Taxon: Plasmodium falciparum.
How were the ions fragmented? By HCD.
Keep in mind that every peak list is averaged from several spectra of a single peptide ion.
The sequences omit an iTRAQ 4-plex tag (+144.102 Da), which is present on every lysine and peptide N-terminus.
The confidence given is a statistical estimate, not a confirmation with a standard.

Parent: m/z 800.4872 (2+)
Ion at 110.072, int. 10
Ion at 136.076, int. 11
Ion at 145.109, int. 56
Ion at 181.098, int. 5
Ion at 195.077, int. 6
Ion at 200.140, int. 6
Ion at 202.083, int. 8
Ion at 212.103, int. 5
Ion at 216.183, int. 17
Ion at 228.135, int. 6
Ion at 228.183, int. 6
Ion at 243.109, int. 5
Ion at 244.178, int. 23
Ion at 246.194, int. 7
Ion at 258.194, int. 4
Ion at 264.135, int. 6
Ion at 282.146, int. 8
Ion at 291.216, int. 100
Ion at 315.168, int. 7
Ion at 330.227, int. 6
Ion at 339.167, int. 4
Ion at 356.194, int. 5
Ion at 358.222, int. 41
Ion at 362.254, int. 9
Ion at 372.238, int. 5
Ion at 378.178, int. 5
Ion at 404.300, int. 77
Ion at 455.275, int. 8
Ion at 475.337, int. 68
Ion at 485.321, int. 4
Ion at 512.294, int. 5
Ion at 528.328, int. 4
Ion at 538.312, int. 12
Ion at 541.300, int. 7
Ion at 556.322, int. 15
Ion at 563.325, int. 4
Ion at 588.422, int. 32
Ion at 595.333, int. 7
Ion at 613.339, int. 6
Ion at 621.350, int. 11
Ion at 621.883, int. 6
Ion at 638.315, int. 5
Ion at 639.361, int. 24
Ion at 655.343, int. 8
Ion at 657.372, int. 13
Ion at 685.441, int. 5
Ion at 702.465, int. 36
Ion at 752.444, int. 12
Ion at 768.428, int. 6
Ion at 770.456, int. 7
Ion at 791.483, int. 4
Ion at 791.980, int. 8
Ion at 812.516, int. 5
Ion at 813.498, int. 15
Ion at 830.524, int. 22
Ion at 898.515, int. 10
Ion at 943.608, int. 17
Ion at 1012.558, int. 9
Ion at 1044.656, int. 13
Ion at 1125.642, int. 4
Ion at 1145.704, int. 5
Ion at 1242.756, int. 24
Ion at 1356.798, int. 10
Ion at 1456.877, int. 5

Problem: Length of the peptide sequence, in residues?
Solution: A total of 12 residues.

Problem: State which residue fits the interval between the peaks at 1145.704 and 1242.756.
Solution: Subtraction gives 97.052, which matches the residue mass of proline (P) (97.053).

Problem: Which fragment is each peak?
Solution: y(1) +K = 291.216 | y(2) +L = 404.300 | y(3) +A = 475.337 | y(4) +L = 588.422 | y(5) +N = 702.465 | y(6) +Q = 830.524 | y(7) +L = 943.608 | y(8) +T = 1044.656 | y(9) +T = 1145.704 | y(10) +P = 1242.756 | y(10)++ = 621.883 | y(11) +N = 1356.798 | b(1) +V = 244.178 | b(2) +N = 358.222 | b(3) +P = 455.275 | b(4) +T = 556.322 | b(5) +T = 657.372 | b(6) +L = 770.456 | b(7) +Q = 898.515 | b(8) +N = 1012.558 | b(9) +L = 1125.642 | y(5)-NH3 = 685.441 | y(6)-NH3 = 813.498 | b(4)-H2O = 538.312 | b(5)-H2O = 639.361 | b(6)-H2O = 752.444 | a(1) = 216.183 | a(2) = 330.227 | a(4) = 528.328 | prec-H2O++ = 791.483 | prec-NH3++ = 791.980 | internal-NL-CO = 200.140 | internal-NP = 212.103 | internal-NL = 228.135 | internal-QN = 243.109 | internal-LQN = 356.194 | internal-PTTLQ = 541.300 | internal-PTTLQN = 655.343 | cleaved tag = 145.109

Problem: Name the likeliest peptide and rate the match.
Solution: VNPTTLQNLALK
Reliability: 0.99

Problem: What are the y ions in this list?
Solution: y1, y2, y3, y4, y5, y6, y7, y8, y9, y10 and y11.

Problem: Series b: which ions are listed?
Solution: b1, b2, b3, b4, b5, b6, b7, b8 and b9.

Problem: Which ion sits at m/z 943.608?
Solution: Assignment for m/z 943.608: y(7), i.e. the last 7 residues (LQNLALK), charge 1+.